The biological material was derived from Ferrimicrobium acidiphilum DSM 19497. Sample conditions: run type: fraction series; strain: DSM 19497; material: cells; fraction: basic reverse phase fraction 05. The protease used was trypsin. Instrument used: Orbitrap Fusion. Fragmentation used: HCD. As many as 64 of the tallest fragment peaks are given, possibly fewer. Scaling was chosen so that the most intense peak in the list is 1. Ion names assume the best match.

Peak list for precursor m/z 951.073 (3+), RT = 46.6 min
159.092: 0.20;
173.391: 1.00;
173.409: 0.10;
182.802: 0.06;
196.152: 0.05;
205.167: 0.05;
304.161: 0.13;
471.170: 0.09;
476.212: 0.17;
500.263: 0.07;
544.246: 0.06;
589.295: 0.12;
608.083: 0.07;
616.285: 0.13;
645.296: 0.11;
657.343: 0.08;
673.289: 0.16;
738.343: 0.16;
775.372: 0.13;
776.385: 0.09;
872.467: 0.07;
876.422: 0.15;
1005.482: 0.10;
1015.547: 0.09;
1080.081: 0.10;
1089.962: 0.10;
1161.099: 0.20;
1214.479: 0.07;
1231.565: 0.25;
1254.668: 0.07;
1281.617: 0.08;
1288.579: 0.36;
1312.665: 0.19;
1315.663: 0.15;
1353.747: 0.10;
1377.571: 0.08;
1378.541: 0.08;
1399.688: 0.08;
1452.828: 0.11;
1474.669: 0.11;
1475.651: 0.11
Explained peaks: 159.092 immonium W, 304.161 y2, 476.212 y4, 544.246 b4, 589.295 y5, 616.285 y10²⁺, 673.289 b5, 775.372 y6, 876.422 y7, 1005.482 y8, 1089.962 y18²⁺, 1214.479 b10, 1231.565 y10, 1288.579 y11, 1377.571 b11, 1474.669 y12
Peptide: EDIWEPEEDAYWGPEETWLGDER, probability 0.99
Bond coverage: 12 of 22
Protein match: Catalase-peroxidase (katG, A0A0D8FQQ1)
Protein positions: 177-199
Species: Ferrimicrobium acidiphilum
Precursor neutral mass: 2850.197 Da
Stretches of unproven order: E1-W4, P6-A10, P14-E15, G20-D21, E22-R23